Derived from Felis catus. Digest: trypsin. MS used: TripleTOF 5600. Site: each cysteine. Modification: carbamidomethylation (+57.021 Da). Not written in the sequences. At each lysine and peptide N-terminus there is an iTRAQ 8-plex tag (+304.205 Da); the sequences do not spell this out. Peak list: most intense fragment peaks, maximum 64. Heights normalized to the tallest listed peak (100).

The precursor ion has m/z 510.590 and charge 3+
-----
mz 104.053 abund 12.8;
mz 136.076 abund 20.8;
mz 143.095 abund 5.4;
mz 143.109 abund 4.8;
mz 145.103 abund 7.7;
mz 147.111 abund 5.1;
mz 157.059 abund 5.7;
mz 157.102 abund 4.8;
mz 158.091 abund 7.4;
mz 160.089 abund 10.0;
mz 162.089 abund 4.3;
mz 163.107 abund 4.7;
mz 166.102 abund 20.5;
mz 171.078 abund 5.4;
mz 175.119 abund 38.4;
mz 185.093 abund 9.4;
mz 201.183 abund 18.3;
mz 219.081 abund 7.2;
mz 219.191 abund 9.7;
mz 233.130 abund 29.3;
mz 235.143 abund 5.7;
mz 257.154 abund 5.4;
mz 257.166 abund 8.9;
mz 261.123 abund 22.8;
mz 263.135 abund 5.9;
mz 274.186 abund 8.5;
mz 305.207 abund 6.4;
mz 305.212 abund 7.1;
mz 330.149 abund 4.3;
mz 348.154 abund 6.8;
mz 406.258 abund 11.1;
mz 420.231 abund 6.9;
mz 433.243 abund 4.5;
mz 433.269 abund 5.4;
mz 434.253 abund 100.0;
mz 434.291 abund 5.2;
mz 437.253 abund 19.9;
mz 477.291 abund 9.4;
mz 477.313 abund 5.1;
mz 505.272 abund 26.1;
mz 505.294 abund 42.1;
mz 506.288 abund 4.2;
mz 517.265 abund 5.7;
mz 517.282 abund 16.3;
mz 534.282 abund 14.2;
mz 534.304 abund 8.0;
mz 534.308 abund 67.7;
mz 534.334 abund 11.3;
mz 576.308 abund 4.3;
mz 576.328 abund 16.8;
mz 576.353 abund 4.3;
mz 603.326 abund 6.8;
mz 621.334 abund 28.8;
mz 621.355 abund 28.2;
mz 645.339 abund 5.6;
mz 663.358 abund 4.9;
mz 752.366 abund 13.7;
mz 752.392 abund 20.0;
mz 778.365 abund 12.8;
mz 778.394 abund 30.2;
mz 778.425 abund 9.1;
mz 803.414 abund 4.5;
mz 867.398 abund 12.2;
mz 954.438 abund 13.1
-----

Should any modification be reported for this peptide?
No modifications to list.

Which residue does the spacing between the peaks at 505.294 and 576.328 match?
Subtraction gives 71.034, which matches the residue mass of alanine (A) (71.037).

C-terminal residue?
Arginine (R).

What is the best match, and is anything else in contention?
EAASDMSPYVR
Estimated confidence: 0.99

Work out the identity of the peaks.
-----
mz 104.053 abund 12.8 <Imm-M>;
mz 136.076 abund 20.8 <Imm-Y>;
mz 143.095 abund 5.4 <none>;
mz 143.109 abund 4.8 <none>;
mz 145.103 abund 7.7 <none>;
mz 147.111 abund 5.1 <none>;
mz 157.059 abund 5.7 <none>;
mz 157.102 abund 4.8 <none>;
mz 158.091 abund 7.4 <y1-NH3>;
mz 160.089 abund 10.0 <none>;
mz 162.089 abund 4.3 <none>;
mz 163.107 abund 4.7 <none>;
mz 166.102 abund 20.5 <none>;
mz 171.078 abund 5.4 <none>;
mz 175.119 abund 38.4 <y1>;
mz 185.093 abund 9.4 <internal-SP>;
mz 201.183 abund 18.3 <none>;
mz 219.081 abund 7.2 <internal-MS>;
mz 219.191 abund 9.7 <none>;
mz 233.130 abund 29.3 <internal-PY-CO>;
mz 235.143 abund 5.7 <none>;
mz 257.154 abund 5.4 <none>;
mz 257.166 abund 8.9 <none>;
mz 261.123 abund 22.8 <internal-PY>;
mz 263.135 abund 5.9 <none>;
mz 274.186 abund 8.5 <y2>;
mz 305.207 abund 6.4 <none>;
mz 305.212 abund 7.1 <cleaved tag>;
mz 330.149 abund 4.3 <none>;
mz 348.154 abund 6.8 <internal-SPY>;
mz 406.258 abund 11.1 <a1>;
mz 420.231 abund 6.9 <y3-NH3>;
mz 433.243 abund 4.5 <none>;
mz 433.269 abund 5.4 <none>;
mz 434.253 abund 100.0 <b1>;
mz 434.291 abund 5.2 <none>;
mz 437.253 abund 19.9 <y3>;
mz 477.291 abund 9.4 <a2>;
mz 477.313 abund 5.1 <none>;
mz 505.272 abund 26.1 <none>;
mz 505.294 abund 42.1 <b2>;
mz 506.288 abund 4.2 <none>;
mz 517.265 abund 5.7 <none>;
mz 517.282 abund 16.3 <y4-NH3>;
mz 534.282 abund 14.2 <none>;
mz 534.304 abund 8.0 <y4>;
mz 534.308 abund 67.7 <none>;
mz 534.334 abund 11.3 <none>;
mz 576.308 abund 4.3 <none>;
mz 576.328 abund 16.8 <b3>;
mz 576.353 abund 4.3 <none>;
mz 603.326 abund 6.8 <y5-H2O>;
mz 621.334 abund 28.8 <y5>;
mz 621.355 abund 28.2 <none>;
mz 645.339 abund 5.6 <b4-H2O>;
mz 663.358 abund 4.9 <b4>;
mz 752.366 abund 13.7 <y6>;
mz 752.392 abund 20.0 <none>;
mz 778.365 abund 12.8 <none>;
mz 778.394 abund 30.2 <b5>;
mz 778.425 abund 9.1 <none>;
mz 803.414 abund 4.5 <none>;
mz 867.398 abund 12.2 <y7>;
mz 954.438 abund 13.1 <y8>
-----

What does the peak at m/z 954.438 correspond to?
m/z 954.438 is y8: the last 8 residues (SDMSPYVR), charge 1+.

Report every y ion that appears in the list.
y1, y2, y3, y4, y5, y6, y7 and y8.